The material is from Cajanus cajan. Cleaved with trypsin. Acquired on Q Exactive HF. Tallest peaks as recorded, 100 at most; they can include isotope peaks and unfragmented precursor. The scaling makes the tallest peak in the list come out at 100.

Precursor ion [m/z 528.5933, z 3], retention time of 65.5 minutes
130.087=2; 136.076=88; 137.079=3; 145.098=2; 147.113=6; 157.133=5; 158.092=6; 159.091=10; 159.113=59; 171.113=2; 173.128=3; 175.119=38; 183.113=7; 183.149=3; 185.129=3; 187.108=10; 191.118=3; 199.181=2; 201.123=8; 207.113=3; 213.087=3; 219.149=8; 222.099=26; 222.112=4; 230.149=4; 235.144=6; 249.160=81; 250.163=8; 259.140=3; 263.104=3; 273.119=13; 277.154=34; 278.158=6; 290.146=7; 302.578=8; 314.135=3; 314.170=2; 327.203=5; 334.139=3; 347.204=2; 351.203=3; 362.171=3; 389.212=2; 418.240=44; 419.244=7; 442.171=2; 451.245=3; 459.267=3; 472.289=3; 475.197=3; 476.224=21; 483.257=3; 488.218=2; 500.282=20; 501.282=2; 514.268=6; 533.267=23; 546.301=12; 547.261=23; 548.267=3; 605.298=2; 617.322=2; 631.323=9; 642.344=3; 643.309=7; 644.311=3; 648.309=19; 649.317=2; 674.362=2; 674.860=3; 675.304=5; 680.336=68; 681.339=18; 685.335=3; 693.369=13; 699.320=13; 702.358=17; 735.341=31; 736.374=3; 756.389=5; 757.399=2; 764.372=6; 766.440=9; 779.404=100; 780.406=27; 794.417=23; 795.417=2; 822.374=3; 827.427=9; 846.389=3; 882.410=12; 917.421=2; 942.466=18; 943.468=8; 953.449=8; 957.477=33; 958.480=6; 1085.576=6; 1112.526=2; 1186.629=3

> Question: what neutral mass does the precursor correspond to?
The calculation (m/z − 1.00728) × 3 returns 1582.758 Da.

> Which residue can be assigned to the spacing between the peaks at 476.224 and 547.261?
The gap comes to 71.037. The residue that fits is alanine (A), residue mass 71.037.

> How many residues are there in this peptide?
14 residues in total.

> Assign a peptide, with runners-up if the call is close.
KVSNAMAFSTAWDR
Match confidence: 0.99

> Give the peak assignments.
158.092: y1-17
159.091: imm(W)
175.119: y1
273.119: y2-17
290.146: y2
472.289: a5
476.224: y3
483.257: b5-17
500.282: b5
501.282: b5 13C
547.261: y4
548.267: y4 13C
631.323: b6
648.309: y5
649.317: y5 13C
674.362: a7
685.335: b7-17
702.358: b7
735.341: y6
882.410: y7
953.449: y8
Probably mixed in: RFFPSEFGNDVDR/3 at m/z 529.25, with y3 389.212, b3 451.245, y6 675.304, b6 764.372, y7 822.374